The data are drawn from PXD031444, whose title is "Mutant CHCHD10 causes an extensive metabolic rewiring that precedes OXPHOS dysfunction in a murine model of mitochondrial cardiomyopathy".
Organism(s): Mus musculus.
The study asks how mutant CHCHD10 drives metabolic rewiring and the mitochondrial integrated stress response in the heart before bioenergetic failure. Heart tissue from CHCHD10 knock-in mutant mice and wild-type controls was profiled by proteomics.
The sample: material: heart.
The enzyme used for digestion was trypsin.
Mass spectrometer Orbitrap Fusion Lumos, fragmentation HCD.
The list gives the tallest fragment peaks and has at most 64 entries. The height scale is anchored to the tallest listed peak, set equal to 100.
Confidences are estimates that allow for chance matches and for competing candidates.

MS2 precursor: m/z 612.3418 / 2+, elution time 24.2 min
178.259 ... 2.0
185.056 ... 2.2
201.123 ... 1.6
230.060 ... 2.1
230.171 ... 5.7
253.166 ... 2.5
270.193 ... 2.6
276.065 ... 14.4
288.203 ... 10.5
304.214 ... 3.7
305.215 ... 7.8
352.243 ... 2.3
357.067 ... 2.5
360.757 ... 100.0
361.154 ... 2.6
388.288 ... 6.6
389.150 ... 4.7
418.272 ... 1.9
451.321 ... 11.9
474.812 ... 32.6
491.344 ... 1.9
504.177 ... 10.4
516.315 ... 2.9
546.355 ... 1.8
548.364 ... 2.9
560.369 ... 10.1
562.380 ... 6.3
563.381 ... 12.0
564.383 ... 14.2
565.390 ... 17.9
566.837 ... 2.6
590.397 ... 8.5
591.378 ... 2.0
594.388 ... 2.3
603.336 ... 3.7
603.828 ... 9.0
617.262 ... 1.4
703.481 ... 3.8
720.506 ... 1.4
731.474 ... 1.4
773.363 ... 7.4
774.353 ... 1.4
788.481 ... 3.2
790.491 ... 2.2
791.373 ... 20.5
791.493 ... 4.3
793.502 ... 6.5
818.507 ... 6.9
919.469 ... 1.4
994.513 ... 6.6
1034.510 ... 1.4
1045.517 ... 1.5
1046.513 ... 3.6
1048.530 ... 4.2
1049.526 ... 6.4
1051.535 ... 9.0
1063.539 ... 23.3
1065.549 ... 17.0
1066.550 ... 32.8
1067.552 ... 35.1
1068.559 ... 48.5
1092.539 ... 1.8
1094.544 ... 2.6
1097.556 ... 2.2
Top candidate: C(cam)DIDIRK(tmtpro) (95%)
Modified residues: carbamidomethylation on C1 and a TMTpro tag on K7
Formula: C45[13C]7H91N13[15N]2O16S
Monoisotopic mass: 1222.6664 Da
Cleavages seen: 5 of 6
Neutral mass: 1222.669 Da
Residues the ladder does not order: C1-D2
Ion assignments:
- 276.065: b2
- 305.215: whole tag
- 361.154: a3
- 389.150: b3
- 418.272: y4 2+
- 451.321: y1
- 474.812: y5 2+
- 504.177: b4
- 590.397: y2-NH3
- 603.336: prec-H2O 2+
- 603.828: prec-NH3 2+
- 617.262: b5
- 703.481: y3-NH3
- 720.506: y3
- 773.363: b6
- 818.507: y4-NH3